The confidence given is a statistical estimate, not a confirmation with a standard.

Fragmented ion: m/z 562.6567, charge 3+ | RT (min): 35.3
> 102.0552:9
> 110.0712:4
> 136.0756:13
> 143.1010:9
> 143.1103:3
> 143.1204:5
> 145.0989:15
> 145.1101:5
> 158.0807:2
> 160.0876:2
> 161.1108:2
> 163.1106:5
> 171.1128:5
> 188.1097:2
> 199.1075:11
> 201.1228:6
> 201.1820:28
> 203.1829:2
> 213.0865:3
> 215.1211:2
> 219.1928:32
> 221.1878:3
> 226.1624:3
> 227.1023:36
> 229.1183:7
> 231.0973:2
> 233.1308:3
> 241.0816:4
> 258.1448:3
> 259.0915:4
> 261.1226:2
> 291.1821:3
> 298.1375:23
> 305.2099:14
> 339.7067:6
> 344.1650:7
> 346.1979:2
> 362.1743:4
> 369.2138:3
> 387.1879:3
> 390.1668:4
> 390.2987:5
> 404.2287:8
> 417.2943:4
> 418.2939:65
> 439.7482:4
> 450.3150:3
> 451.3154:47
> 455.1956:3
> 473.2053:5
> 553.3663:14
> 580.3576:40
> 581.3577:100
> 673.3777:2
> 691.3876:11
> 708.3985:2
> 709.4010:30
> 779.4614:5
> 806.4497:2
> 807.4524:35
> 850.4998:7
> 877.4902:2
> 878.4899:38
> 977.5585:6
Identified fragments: b2 (581.3577), b1 (418.2939), y1 (451.3154), y2 (580.3576), b5 (878.4899), int PE (227.1023), b4 (807.4524), y3 (709.4010), int PEA (298.1375), a2 (553.3663), tag ion (305.2099), Imm-Y (136.0756), y3-H2O (691.3876), int PE-CO (199.1075), Imm-E (102.0552), int VE (229.1183), a5 (850.4998), int VE-CO (201.1228), b6 (977.5585), int AV (171.1128), a1 (390.2987), a4 (779.4614), int EE-H2O (241.0816), int EE (259.0915), int YPE (390.1668), y1^2 (226.1624), y3-H2O^2 (346.1979), int EE-CO (231.0973), int YP (261.1226)
Proposed peptides:
1. (itraq8)-LYPEAVEEK(itraq8) (confident, 99%)
Modifications: an iTRAQ 8-plex tag on the N-terminus and an iTRAQ 8-plex tag on K9 | Chemical formula: C63[13C]14H124N16[15N]2O23 | Matched intensity: 74% | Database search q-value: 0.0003 | Taxon: Penaeus vannamei

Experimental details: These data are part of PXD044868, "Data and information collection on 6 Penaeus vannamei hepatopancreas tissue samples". The origin of the sample is Penaeus vannamei. The sample: material: hepatopancreas; treatment: white spot syndrome virus infection; time: 12 h post infection. Proteins were cut into peptides with trypsin. Which instrument? Q Exactive HF.